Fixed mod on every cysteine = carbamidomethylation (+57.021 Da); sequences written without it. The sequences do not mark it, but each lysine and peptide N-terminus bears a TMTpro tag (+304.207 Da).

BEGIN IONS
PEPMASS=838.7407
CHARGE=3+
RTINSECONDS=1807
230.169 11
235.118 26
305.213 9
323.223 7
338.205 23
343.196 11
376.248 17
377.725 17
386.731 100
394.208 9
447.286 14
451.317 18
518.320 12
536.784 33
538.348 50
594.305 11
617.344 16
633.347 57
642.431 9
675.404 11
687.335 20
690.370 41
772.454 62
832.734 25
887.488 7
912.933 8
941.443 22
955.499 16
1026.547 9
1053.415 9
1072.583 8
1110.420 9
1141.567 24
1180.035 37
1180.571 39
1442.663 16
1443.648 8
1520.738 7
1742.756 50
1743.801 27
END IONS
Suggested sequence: AAADGPPAADGEDGQDPHSK
Reliability: 0.99
PTMs: only the fixed ones; Calculated mass: 2513.2280 Da; Precursor error: -11.0 ppm; Explained intensity: 82%; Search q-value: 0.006; Observed mass: 2513.200 Da; Order not shown by the fragments: P6-A8, G11-E12, G14-Q15
Peak annotations:
235.118  internal-PH
305.213  cleaved tag
338.205  y3^2
376.248  b1
377.725  y4-H2O^2
386.731  y4^2
447.286  b2
451.317  y1
518.320  b3
536.784  y7^2
538.348  y2
594.305  y8^2
633.347  b4
675.404  y3
687.335  y10^2
690.370  b5
772.454  y4
832.734  p-H2O^3
887.488  y5
912.933  y15^2
941.443  y16^2
955.499  b8
1026.547  b9
1072.583  y7
1141.567  b10
1180.571  b11-H2O
1442.663  b13
1742.756  b16

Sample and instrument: The study covers Homo sapiens and Bos taurus. Sample conditions: strain: Expi293; material: cell line tryptic peptides; treatment: Tris quench. Protein digestion was performed with trypsin. The fragmentation method was HCD, and the measurements were made on Orbitrap Ascend.